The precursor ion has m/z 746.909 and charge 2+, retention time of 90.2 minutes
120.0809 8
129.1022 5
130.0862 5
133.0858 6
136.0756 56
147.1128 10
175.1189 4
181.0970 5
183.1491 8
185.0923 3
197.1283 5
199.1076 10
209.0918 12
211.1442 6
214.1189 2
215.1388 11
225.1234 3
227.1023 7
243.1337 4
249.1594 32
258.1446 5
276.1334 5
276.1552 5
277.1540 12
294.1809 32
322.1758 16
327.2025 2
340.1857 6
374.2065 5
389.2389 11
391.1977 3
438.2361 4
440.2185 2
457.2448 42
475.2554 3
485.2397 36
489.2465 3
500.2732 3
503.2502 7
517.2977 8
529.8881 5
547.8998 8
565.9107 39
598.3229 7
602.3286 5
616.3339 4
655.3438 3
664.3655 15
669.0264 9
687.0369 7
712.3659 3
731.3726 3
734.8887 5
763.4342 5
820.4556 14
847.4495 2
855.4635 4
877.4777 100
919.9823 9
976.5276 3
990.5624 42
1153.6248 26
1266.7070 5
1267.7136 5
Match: EPIYLGGVFQLEK [0.99]
Calculated monoisotopic mass: 1491.7973 Da
Explained intensity: 73%
Cleavages seen: 11 of 12
Species: Homo sapiens
Order not fixed by the main ion series: E1-P2
Peak assignments:
imm F	120.0809
y1-H2O	129.1022
y1-NH3	130.0862
imm Y	136.0756
y1	147.1128
internal PI-CO	183.1491
a2	199.1076
b2-H2O	209.0918
internal PI	211.1442
internal GGV	214.1189
internal LE-CO	215.1388
internal LE-H2O	225.1234
b2	227.1023
internal LE	243.1337
internal IY-CO	249.1594
y2-H2O	258.1446
internal FQ	276.1334
y2	276.1552
internal IY	277.1540
b3-H2O	322.1758
internal LGGV	327.2025
b3	340.1857
internal PIY	374.2065
y3	389.2389
internal YLGG	391.1977
a4	475.2554
b4-H2O	485.2397
y4-NH3	500.2732
b4	503.2502
y4	517.2977
b5-H2O	598.3229
b5	616.3339
b6-H2O	655.3438
y5	664.3655
b7-H2O	712.3659
y6	763.4342
y7	820.4556
y8	877.4777
y9	990.5624
y10	1153.6248
y11	1266.7070
y11 M+1	1267.7136

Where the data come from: Species of origin: Homo sapiens. Recorded for this sample: strain: A549; material: cells; treatment: TNF-alpha; extract: FLAG-TNF receptor complex pull-down, in-gel digestion; method: SILAC labelling; fraction: 8. MS2 fragmentation method: HCD.